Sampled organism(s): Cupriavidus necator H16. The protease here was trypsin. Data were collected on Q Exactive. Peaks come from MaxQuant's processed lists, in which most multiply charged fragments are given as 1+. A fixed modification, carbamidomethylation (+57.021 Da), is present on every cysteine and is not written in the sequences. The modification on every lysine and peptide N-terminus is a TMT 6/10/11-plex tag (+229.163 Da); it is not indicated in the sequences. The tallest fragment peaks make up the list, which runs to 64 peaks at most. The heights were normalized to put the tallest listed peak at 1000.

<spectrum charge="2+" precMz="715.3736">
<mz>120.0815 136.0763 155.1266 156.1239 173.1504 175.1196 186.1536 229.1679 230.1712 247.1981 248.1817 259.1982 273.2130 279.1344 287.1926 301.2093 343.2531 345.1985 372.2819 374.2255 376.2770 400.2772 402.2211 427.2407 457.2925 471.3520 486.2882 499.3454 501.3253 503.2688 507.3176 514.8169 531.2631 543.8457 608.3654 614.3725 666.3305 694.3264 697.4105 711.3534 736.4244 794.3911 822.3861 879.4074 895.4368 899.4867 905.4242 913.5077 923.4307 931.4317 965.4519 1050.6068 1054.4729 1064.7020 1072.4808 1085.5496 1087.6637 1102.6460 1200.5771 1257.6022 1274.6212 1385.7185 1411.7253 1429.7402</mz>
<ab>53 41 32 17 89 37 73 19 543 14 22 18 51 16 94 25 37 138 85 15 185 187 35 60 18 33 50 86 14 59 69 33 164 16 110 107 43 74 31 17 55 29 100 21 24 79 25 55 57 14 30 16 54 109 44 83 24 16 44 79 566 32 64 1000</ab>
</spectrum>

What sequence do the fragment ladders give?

Precursor: m/z 715.3736; charge: 2+; neutral mass: 1428.733 Da.

y ions, from the C-terminus, starting at water plus a proton (19.018):
y1 376.2770: +357.2592 = K(+229.16)
y2 507.3176: +131.0406 = M
y3 608.3654: +101.0478 = T
y4 736.4244: +128.0590 = Q
y5 899.4867: +163.0623 = Y
y? 1085.5496: +186.0629 = a gap that may be W, or A + D, or E + G (this step gives no order)
From the last y ion up to MH+: 344.19 = D with the terminal +229.16

b ladder, read from the N-terminal end, beginning with a proton (1.007):
b1 345.1985: +344.1912 = D with the terminal +229.16
b2 402.2211: +57.0226 = G
b3 531.2631: +129.0420 = E
b4 694.3264: +163.0633 = Y
b5 822.3861: +128.0597 = Q
b6 923.4307: +101.0446 = T
b7 1054.4729: +131.0422 = M
Delta (MH+ - H2O - last b): 357.26 = K(+229.16)

So the match is DGEYQTMK, and its mass works out to 1428.732 Da.

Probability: 0.99
Matched peaks:
y1	376.28
y2	507.32
y3	608.37
y4	736.42
y5	899.49
y7	1085.55
b1	345.20
b2	402.22
b3	531.26
b4	694.33
b5	822.39
b6	923.43
b7	1054.47
b6-H2O	905.42
a2	374.23
a3	503.27
a4	666.33
a5	794.39
a6	895.44
parent	1429.74
Imm-Y	136.08
tag ion	230.17